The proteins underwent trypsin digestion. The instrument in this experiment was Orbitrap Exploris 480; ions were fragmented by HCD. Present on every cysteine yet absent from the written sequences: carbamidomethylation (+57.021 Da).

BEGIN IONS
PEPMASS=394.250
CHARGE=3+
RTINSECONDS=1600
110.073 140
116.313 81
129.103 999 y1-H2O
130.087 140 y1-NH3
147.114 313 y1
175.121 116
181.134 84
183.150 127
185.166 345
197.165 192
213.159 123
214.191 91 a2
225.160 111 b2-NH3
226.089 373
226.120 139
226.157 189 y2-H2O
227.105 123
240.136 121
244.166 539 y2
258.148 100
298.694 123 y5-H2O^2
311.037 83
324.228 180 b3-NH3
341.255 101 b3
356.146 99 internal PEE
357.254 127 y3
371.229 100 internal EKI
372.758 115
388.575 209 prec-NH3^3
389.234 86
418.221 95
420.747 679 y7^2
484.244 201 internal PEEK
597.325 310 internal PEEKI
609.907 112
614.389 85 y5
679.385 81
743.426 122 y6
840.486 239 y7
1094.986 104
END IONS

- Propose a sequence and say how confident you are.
  KIVPEEKIPK - confident, 99%